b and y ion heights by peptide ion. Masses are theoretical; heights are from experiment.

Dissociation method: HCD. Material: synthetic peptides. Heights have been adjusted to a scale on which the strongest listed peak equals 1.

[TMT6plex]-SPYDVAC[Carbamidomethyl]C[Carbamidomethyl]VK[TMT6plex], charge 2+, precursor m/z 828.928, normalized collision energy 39
1. m=317.202 h=0.93 b1
2. m=376.276 h=0.69 y1
3. m=475.344 h=0.20 y2
4. m=577.318 h=0.10 b3
5. m=635.375 h=0.22 y3
6. m=692.345 h=1.00 b4
7. m=791.414 h=0.21 b5
8. m=795.405 h=0.34 y4
9. m=862.451 h=0.15 b6
10. m=866.443 h=0.36 y5
11. m=965.511 h=0.32 y6
12. m=1022.481 h=0.07 b7
13. m=1080.538 h=0.10 y7
14. m=1182.512 h=0.06 b8
15. m=1281.581 h=0.03 b9
16. m=1340.654 h=0.23 y9

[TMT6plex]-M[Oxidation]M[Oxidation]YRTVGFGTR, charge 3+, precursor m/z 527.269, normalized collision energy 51
1. m=175.119 h=1.00 y1
2. m=276.167 h=0.07 y2
3. m=333.188 h=0.22 y3
4. m=377.206 h=0.14 b1
5. m=447.251 h=0.04 y8++
6. m=480.257 h=0.16 y4
7. m=522.264 h=0.01 b6++
8. m=524.241 h=0.02 b2
9. m=528.783 h=0.09 y9++
10. m=537.278 h=0.78 y5
11. m=602.301 h=0.02 y10++
12. m=624.309 h=0.01 b8++
13. m=636.346 h=0.65 y6
14. m=703.344 h=0.02 b10++
15. m=737.394 h=0.39 y7

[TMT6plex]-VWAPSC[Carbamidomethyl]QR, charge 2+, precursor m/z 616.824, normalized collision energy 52
1. m=175.119 h=0.56 y1
2. m=303.178 h=0.09 y2
3. m=329.239 h=1.00 b1
4. m=463.208 h=0.09 y3
5. m=515.318 h=0.63 b2
6. m=550.240 h=0.05 y4
7. m=586.355 h=0.38 b3
8. m=647.293 h=0.12 y5
9. m=718.330 h=0.08 y6
10. m=904.409 h=0.04 y7

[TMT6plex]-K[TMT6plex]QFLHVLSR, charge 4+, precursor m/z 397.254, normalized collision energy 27
1. m=175.119 h=0.10 y1
2. m=237.655 h=0.04 y4++
3. m=262.151 h=0.12 y2
4. m=294.218 h=0.03 b1++
5. m=306.185 h=0.14 y5++
6. m=358.247 h=0.24 b2++
7. m=371.571 h=0.34 b5+++
8. m=375.235 h=0.69 y3
9. m=404.594 h=0.07 b6+++
10. m=431.781 h=0.58 b3++
11. m=442.288 h=0.01 b7+++
12. m=471.299 h=0.02 b8+++
13. m=474.303 h=0.60 y4
14. m=488.323 h=1.00 b4++
15. m=556.853 h=0.37 b5++
16. m=606.387 h=0.01 b6++
17. m=611.362 h=0.11 y5
18. m=975.639 h=0.01 b4

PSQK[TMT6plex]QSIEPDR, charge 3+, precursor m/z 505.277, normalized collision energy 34
1. m=175.119 h=0.31 y1
2. m=185.092 h=0.15 b2
3. m=313.151 h=0.07 b3
4. m=335.708 h=0.50 b4++
5. m=387.199 h=0.39 y3
6. m=399.737 h=0.20 b5++
7. m=443.253 h=0.14 b6++
8. m=499.795 h=0.04 b7++
9. m=516.241 h=0.34 y4
10. m=564.317 h=0.06 b8++
11. m=601.341 h=0.58 y8++
12. m=629.325 h=0.37 y5
13. m=665.370 h=0.43 y9++
14. m=670.409 h=0.06 b4
15. m=708.886 h=1.00 y10++
16. m=716.357 h=0.49 y6
17. m=798.467 h=0.02 b5
18. m=844.416 h=0.23 y7